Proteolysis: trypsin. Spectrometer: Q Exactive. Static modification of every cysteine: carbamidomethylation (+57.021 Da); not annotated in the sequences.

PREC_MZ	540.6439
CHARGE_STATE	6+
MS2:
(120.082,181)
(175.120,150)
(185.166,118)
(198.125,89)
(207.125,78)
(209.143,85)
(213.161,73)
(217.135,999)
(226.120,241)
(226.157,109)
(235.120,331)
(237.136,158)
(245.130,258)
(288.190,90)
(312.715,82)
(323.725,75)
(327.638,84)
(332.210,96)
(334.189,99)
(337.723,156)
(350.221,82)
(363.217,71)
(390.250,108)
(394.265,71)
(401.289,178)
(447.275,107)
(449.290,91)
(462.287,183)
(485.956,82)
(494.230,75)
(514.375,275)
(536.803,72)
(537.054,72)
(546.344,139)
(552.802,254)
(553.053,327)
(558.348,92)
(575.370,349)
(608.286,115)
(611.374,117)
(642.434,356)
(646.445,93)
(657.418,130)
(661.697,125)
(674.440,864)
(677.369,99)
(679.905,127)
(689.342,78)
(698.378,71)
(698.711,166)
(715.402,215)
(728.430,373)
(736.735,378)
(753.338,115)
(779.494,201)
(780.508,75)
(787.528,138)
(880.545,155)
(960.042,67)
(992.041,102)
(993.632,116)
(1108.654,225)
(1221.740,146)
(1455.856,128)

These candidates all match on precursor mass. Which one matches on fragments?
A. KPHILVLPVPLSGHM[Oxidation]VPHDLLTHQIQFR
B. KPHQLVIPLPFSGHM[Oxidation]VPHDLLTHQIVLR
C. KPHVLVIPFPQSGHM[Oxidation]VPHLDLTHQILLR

C; KPHVLVIPFPQSGHM[Oxidation]VPHLDLTHQILLR. How many b and y ions match? 3 for A, 3 for B and 27 for C.

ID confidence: 0.99
Identified fragments:
mz,ion
120.082,imm F
175.120,y1
185.166,int VL-CO
198.125,int PQ-CO
207.125,int PH-CO
209.143,int HV-CO
213.161,int VL
217.135,int PF-CO
226.120,int PQ
226.157,b2
235.120,int PH
237.136,int HV
245.130,int PF
288.190,b5^2+
334.189,int PHV
337.723,b6^2+
350.221,int HVL
363.217,b3
390.250,y6^2+
394.265,b7^2+
401.289,y3
447.275,int PHVL
449.290,int HVLV
462.287,b4
485.956,y12^3+
514.375,y4
546.344,int PHVLV
558.348,b5-NH3
575.370,b5
611.374,y10^2+
642.434,y5
646.445,a6
657.418,b6-NH3
661.697,y17^3+
674.440,b6
677.369,int PHLDLT
679.905,y11^2+
728.430,y12^2+
736.735,y19^3+
779.494,y6
787.528,b7
880.545,y7
960.042,y17-CH4SO^2+
992.041,y17^2+
993.632,y8
1108.654,y9
1221.740,y10
1455.856,y12